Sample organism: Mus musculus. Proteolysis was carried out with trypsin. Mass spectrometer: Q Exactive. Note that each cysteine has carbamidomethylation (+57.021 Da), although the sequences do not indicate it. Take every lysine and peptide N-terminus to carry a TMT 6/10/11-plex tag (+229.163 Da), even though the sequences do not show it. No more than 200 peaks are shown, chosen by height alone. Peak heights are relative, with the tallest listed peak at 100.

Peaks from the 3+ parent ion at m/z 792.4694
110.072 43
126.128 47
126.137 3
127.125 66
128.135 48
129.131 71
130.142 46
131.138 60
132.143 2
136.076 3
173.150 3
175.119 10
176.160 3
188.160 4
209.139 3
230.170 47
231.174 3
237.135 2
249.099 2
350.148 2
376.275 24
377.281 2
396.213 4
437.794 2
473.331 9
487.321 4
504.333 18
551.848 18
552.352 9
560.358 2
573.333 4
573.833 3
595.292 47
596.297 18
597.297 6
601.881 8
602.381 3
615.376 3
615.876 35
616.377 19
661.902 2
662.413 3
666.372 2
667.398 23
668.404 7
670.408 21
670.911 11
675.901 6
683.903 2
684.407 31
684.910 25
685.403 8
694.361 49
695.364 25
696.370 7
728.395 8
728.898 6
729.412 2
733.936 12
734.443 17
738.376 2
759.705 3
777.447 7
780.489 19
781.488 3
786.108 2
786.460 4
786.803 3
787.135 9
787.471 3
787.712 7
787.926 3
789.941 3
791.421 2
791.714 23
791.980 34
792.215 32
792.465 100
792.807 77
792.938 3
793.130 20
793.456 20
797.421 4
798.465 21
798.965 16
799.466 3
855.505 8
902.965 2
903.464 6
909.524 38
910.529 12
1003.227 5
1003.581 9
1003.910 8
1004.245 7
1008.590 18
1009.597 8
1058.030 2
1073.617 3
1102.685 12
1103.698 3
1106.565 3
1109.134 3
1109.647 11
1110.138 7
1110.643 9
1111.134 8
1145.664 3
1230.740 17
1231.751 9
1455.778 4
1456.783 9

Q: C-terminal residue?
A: That is lysine (K).

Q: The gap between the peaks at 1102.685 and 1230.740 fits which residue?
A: The residue mass of glutamine (Q) is 128.059, which matches the gap of 128.055.

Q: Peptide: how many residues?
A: Length: 14 residues.

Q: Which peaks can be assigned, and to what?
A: 110.07 immonium H, 126.13 tag reporter, 126.14 tag reporter, 127.13 tag reporter, 128.14 tag reporter, 129.13 tag reporter, 130.14 tag reporter, 131.14 tag reporter, 132.14 tag reporter M+1, 136.08 immonium Y, 209.14 int HV-CO, 230.17 intact tag, 231.17 intact tag M+1, 237.14 int HV, 376.28 y1, 377.28 y1 M+1, 437.79 b4^2, 487.32 b5^2, 504.33 y2, 551.85 b6^2, 552.35 b6^2 M+1, 573.33 y7^2, 573.83 y7^2 M+1, 615.88 b7^2, 616.38 b7^2 M+1, 667.40 y3, 668.40 y3 M+1, 675.90 b8-NH3^2, 684.41 b8^2, 684.91 b8^2 M+1, 733.94 b9^2, 734.44 b9^2 M+1, 780.49 y4, 781.49 y4 M+1, 786.46 precursor-H2O^3, 789.94 b10-NH3^2, 792.47 precursor^3, 798.47 b10^2, 798.97 b10^2 M+1, 799.47 b10^2 M+2, 909.52 y5, 910.53 y5 M+1, 1008.59 y6, 1009.60 y6 M+1, 1102.69 b6, 1103.70 b6 M+1, 1145.66 y7, 1230.74 b7, 1231.75 b7 M+1

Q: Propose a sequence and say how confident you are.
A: LKSSVEQHVELYQK (prob. 0.99)

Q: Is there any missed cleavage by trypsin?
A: missed=1; after K2.